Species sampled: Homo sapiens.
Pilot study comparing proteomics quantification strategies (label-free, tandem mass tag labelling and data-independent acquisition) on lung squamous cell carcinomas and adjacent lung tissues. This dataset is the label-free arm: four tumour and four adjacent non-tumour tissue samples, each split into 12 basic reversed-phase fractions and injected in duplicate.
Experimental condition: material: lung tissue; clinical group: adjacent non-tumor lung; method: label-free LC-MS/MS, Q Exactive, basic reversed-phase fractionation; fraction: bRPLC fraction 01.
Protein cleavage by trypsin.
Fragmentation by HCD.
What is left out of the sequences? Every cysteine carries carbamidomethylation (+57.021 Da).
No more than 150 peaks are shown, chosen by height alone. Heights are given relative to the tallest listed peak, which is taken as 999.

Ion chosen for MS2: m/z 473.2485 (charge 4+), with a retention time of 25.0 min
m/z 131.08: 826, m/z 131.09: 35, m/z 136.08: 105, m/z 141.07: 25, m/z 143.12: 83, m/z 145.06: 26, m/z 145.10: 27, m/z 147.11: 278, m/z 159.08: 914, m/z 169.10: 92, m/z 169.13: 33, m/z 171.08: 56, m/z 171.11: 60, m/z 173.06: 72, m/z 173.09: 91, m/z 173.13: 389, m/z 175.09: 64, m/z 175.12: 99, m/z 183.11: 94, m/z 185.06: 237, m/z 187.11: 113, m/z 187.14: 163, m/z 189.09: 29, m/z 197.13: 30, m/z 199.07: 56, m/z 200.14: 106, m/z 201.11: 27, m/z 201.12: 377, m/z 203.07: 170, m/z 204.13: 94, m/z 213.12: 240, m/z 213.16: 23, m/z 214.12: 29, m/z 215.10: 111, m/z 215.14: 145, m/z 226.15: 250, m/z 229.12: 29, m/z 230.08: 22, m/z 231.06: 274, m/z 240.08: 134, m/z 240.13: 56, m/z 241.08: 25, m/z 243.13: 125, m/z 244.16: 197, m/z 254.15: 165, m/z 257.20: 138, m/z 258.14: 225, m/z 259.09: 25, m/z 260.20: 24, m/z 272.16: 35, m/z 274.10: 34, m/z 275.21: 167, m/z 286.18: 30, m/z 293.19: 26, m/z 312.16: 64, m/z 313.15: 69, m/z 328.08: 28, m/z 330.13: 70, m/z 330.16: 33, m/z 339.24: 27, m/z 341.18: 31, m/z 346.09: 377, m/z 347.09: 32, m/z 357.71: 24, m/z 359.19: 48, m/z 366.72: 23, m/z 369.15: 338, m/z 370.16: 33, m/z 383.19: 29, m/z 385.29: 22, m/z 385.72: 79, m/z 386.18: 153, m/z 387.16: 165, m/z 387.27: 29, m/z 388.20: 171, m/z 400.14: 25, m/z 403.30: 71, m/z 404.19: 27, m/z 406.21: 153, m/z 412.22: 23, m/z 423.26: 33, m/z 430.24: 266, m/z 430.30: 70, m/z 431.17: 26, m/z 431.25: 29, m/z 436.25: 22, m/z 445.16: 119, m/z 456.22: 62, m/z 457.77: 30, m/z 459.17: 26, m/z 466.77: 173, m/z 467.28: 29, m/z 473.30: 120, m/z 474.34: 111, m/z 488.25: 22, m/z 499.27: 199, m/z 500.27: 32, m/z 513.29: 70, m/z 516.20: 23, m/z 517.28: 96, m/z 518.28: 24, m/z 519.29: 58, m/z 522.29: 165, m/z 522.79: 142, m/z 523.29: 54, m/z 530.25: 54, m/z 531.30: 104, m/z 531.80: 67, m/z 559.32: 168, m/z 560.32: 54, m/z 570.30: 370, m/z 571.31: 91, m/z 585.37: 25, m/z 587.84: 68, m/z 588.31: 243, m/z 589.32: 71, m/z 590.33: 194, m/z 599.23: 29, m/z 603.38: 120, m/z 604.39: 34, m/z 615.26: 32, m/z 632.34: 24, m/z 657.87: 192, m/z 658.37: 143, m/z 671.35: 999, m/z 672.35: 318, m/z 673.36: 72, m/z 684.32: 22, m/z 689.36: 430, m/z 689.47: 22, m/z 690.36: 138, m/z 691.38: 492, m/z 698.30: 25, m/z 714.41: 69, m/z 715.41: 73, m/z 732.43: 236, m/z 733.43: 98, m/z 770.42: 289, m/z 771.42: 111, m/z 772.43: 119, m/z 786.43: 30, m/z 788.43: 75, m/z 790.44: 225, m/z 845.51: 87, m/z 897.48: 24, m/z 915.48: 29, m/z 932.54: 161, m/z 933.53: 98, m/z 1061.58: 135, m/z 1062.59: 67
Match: VDDDLGTIESLEEAKKK [confident]
Modifications: none
Monoisotopic mass: 1888.9630 Da
Mass error: +1.0 ppm
Share of listed intensity explained: 20%
Peaks accounted for:
147.11: y1
187.11: a2
215.10: b2
257.20: y2-H2O
275.21: y2
293.19: y5-H2O²⁺
330.13: b3
357.71: y6-H2O²⁺
366.72: y6²⁺
385.29: y3-H2O
403.30: y3
423.26: y7²⁺
445.16: b4
457.77: y8-H2O²⁺
466.77: y8²⁺
467.28: y8²⁺ 13C
522.29: y9-H2O²⁺
522.79: y9-H2O²⁺ 13C
523.29: y9-H2O²⁺ 13C2
531.30: y9²⁺
531.80: y9²⁺ 13C
585.37: y5-H2O
587.84: y10²⁺
603.38: y5
604.39: y5 13C
615.26: b6
657.87: y12-H2O²⁺
658.37: y12-H2O²⁺ 13C
698.30: b7-H2O
714.41: y6-H2O
715.41: y6-NH3
732.43: y6
733.43: y6 13C
772.43: y14-NH3²⁺
845.51: y7
932.54: y8
1061.58: y9
1062.59: y9 13C